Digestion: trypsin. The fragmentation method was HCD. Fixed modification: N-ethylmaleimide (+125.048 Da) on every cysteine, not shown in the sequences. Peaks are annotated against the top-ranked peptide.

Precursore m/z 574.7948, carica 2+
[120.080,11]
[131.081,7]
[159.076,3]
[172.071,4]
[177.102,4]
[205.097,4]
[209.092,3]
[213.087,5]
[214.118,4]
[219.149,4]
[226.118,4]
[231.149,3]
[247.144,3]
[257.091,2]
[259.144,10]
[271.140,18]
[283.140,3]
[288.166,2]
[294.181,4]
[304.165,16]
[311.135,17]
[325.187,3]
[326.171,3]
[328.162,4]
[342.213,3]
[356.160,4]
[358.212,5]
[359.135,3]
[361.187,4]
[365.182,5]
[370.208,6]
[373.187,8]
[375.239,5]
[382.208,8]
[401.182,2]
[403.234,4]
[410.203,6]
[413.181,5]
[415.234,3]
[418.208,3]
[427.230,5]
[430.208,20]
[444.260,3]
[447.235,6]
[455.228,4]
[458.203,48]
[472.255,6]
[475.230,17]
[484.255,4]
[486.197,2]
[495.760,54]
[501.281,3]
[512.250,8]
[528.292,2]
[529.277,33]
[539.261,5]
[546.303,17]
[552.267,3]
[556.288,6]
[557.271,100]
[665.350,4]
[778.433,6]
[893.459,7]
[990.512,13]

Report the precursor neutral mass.
1147.575 Da, where the mass equals 2 times (m/z − 1.00728).

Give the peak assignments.
294.18 (y2); 552.27 (y4); 665.35 (y5); 778.43 (y6); 893.46 (y7); 447.24 (y7^2); 990.51 (y8); 495.76 (y8^2); 159.08 (b2); 131.08 (a2); 120.08 (F immonium)

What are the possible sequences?
SAPDLLEEFK, very high, 99%

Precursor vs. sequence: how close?
Error -0.9 ppm vs. calculated m/z 574.7953.

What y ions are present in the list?
y2, y4, y5, y6, y7 and y8.

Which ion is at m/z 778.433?
The peak at m/z 778.433 is assigned to y6, which represents the last 6 residues (LLEEFK), charge 1+.

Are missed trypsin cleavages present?
No, none.